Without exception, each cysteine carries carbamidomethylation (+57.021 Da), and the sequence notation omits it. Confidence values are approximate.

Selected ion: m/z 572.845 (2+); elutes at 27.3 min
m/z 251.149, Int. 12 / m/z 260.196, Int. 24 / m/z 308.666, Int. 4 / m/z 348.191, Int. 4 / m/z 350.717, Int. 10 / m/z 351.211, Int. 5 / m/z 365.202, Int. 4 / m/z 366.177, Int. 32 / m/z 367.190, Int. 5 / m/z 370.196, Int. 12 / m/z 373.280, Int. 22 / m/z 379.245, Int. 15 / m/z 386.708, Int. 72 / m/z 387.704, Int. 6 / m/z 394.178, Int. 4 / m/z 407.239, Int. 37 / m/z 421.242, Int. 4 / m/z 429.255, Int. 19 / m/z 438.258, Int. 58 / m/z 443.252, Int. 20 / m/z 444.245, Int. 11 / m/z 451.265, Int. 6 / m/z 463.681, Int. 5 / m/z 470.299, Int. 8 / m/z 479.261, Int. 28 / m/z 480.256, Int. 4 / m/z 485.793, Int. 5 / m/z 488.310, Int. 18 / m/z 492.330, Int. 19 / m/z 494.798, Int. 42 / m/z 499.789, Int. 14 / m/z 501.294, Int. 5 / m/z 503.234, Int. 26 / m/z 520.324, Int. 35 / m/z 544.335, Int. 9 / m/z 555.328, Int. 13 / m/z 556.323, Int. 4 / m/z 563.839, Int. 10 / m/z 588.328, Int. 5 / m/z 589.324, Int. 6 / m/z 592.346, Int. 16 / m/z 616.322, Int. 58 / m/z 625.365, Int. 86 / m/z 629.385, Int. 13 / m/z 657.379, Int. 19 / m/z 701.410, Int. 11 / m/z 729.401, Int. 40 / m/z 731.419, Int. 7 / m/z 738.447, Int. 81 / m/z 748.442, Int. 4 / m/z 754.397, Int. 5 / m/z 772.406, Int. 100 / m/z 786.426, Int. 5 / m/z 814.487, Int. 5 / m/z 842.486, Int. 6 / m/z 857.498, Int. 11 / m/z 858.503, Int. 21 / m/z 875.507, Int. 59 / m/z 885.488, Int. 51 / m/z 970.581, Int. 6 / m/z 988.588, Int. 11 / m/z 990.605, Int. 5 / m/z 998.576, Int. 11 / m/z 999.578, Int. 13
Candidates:
1) GVLHLHDILK	99%
Mods: none; Intensity explained: 77%; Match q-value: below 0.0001; Neutral mass: 1143.675 Da; Order not fixed by the main ion series: none
Interpreted peaks:
260.20: y2
373.28: y3
488.31: y4
625.37: y5
738.45: y6
875.51: y7
438.26: y7^2+
988.59: y8
494.80: y8^2+
544.34: y9^2+
407.24: b4
520.32: b5
657.38: b6
772.41: b7
386.71: b7^2+
885.49: b8
443.25: b8^2+
998.58: b9
499.79: b9^2+
470.30: y4-H2O
857.50: y7-H2O
429.26: y7-H2O^2+
970.58: y8-H2O
485.79: y8-H2O^2+
754.40: b7-H2O
379.25: a4
492.33: a5
629.39: a6
563.84: p-H2O^2+
251.15: internal LH
366.18: internal LHD
479.26: internal LHDI
501.29: internal LHLH
503.23: internal HLHD
999.58: b9 13C

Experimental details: The sample originates from Flavobacterium sp. F52. For digestion, trypsin was used. Source instrument: Orbitrap Fusion.